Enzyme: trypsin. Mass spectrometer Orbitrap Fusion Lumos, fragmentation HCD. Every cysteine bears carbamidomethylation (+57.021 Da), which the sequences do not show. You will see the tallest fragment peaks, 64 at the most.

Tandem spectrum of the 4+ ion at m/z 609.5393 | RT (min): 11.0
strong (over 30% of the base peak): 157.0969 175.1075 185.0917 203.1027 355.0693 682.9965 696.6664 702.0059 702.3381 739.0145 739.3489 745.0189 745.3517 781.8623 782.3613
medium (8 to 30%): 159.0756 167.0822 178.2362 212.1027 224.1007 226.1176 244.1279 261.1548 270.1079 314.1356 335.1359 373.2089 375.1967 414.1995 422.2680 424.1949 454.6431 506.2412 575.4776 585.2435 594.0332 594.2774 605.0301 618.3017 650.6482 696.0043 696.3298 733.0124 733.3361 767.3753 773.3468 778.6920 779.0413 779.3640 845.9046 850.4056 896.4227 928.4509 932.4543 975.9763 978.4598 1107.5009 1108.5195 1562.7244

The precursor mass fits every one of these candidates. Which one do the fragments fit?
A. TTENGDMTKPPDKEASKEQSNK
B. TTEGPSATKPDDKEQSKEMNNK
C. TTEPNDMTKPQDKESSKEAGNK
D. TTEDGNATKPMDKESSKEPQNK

TTEGPSATKPDDKEQSKEMNNK, candidate B. Matching b and y ions: 6 for A, 18 for B, 5 for C and 5 for D.

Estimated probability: 0.99
Marked peaks: 261.1548: y2 | 375.1967: y3 | 506.2412: y4 | 850.4056: y7 | 978.4598: y8 | 1107.5009: y9 | 618.3017: y10^2+ | 733.3361: y12^2+ | 1562.7244: y13 | 781.8623: y13^2+ | 845.9046: y14^2+ | 896.4227: y15^2+ | 650.6482: y17^3+ | 682.9965: y18^3+ | 702.0059: y19^3+ | 745.0189: y20^3+ | 778.6920: y21^3+ | 203.1027: b2 | 244.1279: y2-NH3 | 745.3517: y6-H2O | 773.3468: y13-NH3^2+ | 1108.5195: y20-NH3^2+ | 185.0917: b2-H2O | 314.1356: b3-H2O | 175.1075: a2 | 605.0301: p-H2O^4+ | 159.0756: internal SA | 702.3381: y19^3+ 13C | 782.3613: y13^2+ 13C